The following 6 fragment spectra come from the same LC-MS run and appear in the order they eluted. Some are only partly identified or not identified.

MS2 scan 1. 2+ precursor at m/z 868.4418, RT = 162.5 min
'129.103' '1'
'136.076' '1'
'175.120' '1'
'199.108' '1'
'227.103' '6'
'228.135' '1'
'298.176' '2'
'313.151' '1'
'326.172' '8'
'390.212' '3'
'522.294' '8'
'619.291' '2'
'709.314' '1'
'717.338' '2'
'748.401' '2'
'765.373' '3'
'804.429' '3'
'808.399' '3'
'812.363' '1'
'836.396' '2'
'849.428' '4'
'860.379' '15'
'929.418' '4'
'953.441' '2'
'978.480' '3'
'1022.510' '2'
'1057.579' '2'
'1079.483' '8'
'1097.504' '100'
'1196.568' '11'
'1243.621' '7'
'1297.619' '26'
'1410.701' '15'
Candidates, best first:
* (+26)-EAVITVPAYFNDSQR	very likely
Precursor mass error: +6.5 ppm | Taxon: Toxoplasma gondii
Ion assignments: immonium Y (136.076); y1 (175.120); a2 (199.108); b2 (227.103); a3 (298.176); b3 (326.172); y3 (390.212); b5-H2O (522.294); y7 (929.418); y9-H2O (1079.483); y9 (1097.504); y10 (1196.568); y11 (1297.619); y12 (1410.701)

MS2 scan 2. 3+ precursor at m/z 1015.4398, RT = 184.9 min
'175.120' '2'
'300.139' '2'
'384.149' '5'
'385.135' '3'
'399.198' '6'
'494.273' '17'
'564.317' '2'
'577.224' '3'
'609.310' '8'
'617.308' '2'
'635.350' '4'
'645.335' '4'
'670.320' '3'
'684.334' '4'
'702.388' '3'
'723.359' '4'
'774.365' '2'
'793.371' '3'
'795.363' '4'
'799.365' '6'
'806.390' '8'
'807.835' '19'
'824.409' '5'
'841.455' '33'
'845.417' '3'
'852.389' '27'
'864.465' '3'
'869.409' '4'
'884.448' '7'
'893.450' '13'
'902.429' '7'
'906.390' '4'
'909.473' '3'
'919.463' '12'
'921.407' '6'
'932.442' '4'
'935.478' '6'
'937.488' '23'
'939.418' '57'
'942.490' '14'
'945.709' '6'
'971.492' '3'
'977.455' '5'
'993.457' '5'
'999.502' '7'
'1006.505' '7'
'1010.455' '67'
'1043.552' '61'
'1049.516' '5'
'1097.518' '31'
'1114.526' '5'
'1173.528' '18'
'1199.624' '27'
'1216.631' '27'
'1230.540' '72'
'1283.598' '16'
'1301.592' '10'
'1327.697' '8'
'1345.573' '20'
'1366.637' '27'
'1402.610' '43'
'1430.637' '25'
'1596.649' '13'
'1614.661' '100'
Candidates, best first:
* GHFGPLNTLC(cam)WM(ox)PDGN(deam)GYASGGEDGYVR	very likely
Precursor mass error: +3.6 ppm | Taxon: Toxoplasma gondii
Ion assignments: y1 (175.120); internal-PDGN(deam) (385.135); y4 (494.273); b6 (609.310); b7 (723.359); y7 (795.363); b8-H2O (806.390); y16^2 (807.835); b8 (824.409); y8 (852.389); y9-H2O (921.407); b9 (937.488); y9 (939.418); y10 (1010.455); b10 (1097.518); y11 (1173.528); y12 (1230.540); b11 (1283.598); y13 (1345.573); b12-CH4SO (1366.637); y14 (1402.610); b12 (1430.637); y16-H2O (1596.649); y16 (1614.661)

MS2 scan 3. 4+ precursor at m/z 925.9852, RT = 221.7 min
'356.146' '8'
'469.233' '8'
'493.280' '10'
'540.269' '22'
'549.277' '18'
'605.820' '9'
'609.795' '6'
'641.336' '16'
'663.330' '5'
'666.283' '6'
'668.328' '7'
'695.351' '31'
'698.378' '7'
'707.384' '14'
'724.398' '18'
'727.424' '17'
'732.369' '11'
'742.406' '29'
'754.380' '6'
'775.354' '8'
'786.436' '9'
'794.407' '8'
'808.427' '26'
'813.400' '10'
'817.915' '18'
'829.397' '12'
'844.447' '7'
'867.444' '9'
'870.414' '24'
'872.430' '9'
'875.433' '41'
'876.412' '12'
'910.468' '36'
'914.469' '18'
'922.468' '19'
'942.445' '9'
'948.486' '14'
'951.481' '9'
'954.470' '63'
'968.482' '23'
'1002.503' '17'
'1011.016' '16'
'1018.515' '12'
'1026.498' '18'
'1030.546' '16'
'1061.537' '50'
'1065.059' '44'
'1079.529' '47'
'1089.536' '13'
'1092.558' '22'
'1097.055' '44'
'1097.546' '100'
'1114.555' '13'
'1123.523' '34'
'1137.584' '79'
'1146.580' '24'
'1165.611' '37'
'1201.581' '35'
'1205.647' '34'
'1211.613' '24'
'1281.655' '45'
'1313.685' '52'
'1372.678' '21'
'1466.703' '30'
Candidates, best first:
* QSKPVTTPEEIAQVATISAN(deam)GDKEIGNIISDAM(ox)KK	very likely
Precursor mass error: +6.5 ppm | Taxon: Homo sapiens
Ion assignments: internal-PEE (356.146); y4 (493.280); b10-H2O^2 (540.269); b10^2 (549.277); b11^2 (605.820); b12^2 (641.336); internal-PEEIAQ (668.328); y6 (695.351); b7-H2O (724.398); b7 (742.406); y7 (808.427); y15^2 (817.915); y16^2 (875.433); y18-CH4SO^2 (922.468); b9-NH3 (951.481); y18^2 (954.470); y19-NH3^2 (1002.503); y19^2 (1011.016); y9-NH3 (1018.515); y20^2 (1061.537); y21-CH4SO^2 (1065.059); b10-H2O (1079.529); y10 (1092.558); y21^2 (1097.055); b10 (1097.546); y22-H2O^2 (1137.584); y22^2 (1146.580); y11 (1205.647); b12 (1281.655)

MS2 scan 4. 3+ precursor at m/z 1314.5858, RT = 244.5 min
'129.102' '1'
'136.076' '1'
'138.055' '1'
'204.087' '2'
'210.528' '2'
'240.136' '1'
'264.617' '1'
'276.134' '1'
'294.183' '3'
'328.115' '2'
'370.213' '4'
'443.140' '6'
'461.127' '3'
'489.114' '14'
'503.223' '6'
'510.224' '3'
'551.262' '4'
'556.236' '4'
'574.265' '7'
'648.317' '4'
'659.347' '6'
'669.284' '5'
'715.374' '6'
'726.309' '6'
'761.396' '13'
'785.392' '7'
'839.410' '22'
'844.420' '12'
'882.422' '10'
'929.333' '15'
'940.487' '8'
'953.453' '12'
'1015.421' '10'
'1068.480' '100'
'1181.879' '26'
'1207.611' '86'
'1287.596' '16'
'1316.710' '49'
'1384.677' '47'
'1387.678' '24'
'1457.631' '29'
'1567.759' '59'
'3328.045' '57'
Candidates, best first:
* VATAAEAMHAN(deam)PGYANAYPDDDLEEDPSLAGLMDEKF selected as M+2	long shot
* VATAAEAMHANPGYAN(deam)AYPDDDLEEDPSLAGLMDEKF selected as M+2	long shot
* VATAAEAMHANPGYANAYPDDDLEEDPSLAGLMDEKF selected as M+3	long shot
A deamidated peptide is hard to tell from a heavier isotope of the unmodified one.
Ion assignments, taking the likeliest candidate: immonium Y (136.076); y2 (294.183); internal-PDD (328.115); internal-PDDD (443.140); b12-H2O^2 (574.265); y5 (669.284); y7 (839.410); b9 (882.422); b10 (953.453); b11 (1068.480); y11 (1207.611)

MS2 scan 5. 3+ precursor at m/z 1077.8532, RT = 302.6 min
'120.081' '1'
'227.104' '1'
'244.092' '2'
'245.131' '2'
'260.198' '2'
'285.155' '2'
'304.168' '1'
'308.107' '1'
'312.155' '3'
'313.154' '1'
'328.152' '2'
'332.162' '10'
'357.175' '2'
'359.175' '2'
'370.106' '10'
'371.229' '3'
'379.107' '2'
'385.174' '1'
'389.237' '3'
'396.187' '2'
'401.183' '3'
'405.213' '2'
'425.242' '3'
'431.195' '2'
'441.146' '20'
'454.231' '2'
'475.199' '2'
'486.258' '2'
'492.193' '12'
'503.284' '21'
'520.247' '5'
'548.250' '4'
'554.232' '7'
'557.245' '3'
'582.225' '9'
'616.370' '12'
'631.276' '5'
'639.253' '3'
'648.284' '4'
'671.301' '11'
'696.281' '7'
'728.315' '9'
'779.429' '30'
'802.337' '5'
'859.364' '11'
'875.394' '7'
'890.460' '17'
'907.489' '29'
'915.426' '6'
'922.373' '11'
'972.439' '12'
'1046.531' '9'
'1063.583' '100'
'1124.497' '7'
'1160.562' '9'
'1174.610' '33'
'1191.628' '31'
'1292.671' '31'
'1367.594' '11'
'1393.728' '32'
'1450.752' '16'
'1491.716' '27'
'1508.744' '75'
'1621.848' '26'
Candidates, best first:
* IW(diox)C(cam)FGPETTGANMLIDTTQGVQYLNEIK	very likely
Precursor mass error: +3.5 ppm | Taxon: Toxoplasma gondii
Ion assignments: immonium F (120.081); internal-PE (227.104); internal-NE (244.092); internal-ML (245.131); y2 (260.198); internal-QGV (285.155); a2 (304.168); internal-C(cam)F (308.107); internal-PET (328.152); b2 (332.162); internal-LNE (357.175); internal-NML (359.175); y3-H2O (371.229); internal-W(diox)C(cam) (379.107); internal-GPET (385.174); y3 (389.237); internal-QYL (405.213); internal-FGPE (431.195); y4-NH3 (486.258); b3 (492.193); y4 (503.284); y5 (616.370); b4 (639.253); b5 (696.281); y6 (779.429); y7-NH3 (890.460); y7 (907.489); b7 (922.373); y9-NH3 (1046.531); y9 (1063.583); y10-NH3 (1174.610); y10 (1191.628); y11 (1292.671); y12 (1393.728); y13-NH3 (1491.716); y13 (1508.744); y14 (1621.848)

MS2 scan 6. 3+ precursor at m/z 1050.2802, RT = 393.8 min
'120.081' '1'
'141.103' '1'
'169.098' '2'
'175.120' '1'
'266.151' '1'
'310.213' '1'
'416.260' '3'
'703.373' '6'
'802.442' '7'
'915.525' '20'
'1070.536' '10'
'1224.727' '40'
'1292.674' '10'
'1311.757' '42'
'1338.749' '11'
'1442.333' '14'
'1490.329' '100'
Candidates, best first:
* APPPPVSPRPLLDVSSLISPLVLVATDVAAR selected as M+1	very likely
Taxon: Toxoplasma gondii
Ion assignments: a2 (141.103); b2 (169.098); y1 (175.120); b3 (266.151); internal-PLV (310.213); y4 (416.260); y7 (703.373); y8 (802.442); y9 (915.525); y12 (1224.727); y13 (1311.757)

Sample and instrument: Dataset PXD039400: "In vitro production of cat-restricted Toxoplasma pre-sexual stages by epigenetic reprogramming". Species in the dataset: Homo sapiens and Toxoplasma gondii RH. Sample details: strain: RH AP2XII-1 mAID / AP2XI-2 mAID; material: infected human foreskin fibroblast cells; genotype: AP2XII-1 and AP2XI-2 conditional double knockdown (auxin-inducible degron); treatment: indole-3-acetic acid (AP2 depletion); time: 48 h; medium: DMEM with 10% fetal bovine serum. Enzyme used for proteolysis: trypsin. MS used: Q Exactive HF.